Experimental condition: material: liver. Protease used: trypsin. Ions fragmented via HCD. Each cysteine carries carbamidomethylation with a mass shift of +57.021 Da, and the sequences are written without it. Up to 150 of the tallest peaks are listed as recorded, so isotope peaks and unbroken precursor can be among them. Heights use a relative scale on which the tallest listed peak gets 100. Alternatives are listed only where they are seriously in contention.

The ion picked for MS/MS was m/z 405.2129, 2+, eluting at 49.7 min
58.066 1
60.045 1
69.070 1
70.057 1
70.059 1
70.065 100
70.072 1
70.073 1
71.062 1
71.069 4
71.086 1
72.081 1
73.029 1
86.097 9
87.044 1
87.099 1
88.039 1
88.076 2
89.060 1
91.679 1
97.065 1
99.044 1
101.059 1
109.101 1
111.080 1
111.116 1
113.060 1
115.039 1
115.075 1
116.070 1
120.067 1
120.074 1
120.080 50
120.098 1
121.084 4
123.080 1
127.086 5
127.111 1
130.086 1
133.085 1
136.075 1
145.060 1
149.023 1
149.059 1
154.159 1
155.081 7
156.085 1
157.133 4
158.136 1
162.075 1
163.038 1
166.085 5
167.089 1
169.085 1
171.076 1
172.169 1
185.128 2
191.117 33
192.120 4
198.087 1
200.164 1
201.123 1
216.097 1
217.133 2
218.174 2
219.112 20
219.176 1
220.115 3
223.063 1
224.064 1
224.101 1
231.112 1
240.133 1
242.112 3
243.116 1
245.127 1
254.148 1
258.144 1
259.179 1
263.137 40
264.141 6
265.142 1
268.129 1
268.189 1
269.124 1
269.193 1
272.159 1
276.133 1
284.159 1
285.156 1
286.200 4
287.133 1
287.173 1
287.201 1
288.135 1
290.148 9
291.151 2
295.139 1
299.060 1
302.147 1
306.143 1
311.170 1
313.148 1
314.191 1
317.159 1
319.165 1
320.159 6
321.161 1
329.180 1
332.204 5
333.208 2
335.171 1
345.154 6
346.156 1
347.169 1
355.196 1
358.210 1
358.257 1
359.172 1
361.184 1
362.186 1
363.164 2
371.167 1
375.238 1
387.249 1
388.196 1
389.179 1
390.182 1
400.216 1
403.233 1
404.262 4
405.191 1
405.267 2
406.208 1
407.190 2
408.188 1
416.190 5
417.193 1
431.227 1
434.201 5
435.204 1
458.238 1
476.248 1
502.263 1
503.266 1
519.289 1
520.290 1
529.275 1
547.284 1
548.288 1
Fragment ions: 60.045 immonium S, 70.065 immonium P, 86.097 immonium L/I, 87.099 immonium L/I 13C, 120.080 immonium F, 121.084 immonium F 13C, 127.086 GP-CO internal, 145.060 SG internal, 155.081 GP internal, 156.085 GP internal 13C, 157.133 AI-CO internal, 158.136 AI-CO internal 13C, 166.085 y(1), 167.089 y(1) 13C, 185.128 AI internal, 191.117 a(2), 192.120 a(2) 13C, 201.123 IS internal, 219.112 b(2), 220.115 b(2) 13C, 224.101 SGP-H2O internal, 240.133 ISG-H2O internal, 242.112 SGP internal, 243.116 SGP internal 13C, 245.127 y(2)-H2O, 254.148 AIS-H2O internal, 258.144 ISG internal, 263.137 y(2), 264.141 y(2) 13C, 265.142 y(2) 13C2, 272.159 AIS internal, 290.148 b(3), 291.151 b(3) 13C, 302.147 y(3)-H2O, 320.159 y(3), 321.161 y(3) 13C, 329.180 AISG internal, 355.196 ISGP internal, 375.238 a(4), 389.179 y(4)-H2O, 390.182 y(4)-H2O 13C, 403.233 b(4), 407.190 y(4), 502.263 y(5)-H2O, 503.266 y(5)-H2O 13C, 519.289 a(6), 520.290 a(6) 13C, 529.275 b(6)-H2O, 547.284 b(6), 548.288 b(6) 13C
Best match: AFAISGPF (prob. 0.99)
Chemical formula: C40H56N8O10 | Calculated mass: 808.4119 Da | Mass error: -0.9 ppm | Matched intensity: 78% | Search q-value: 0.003 | Specificity: one end was not made by the enzyme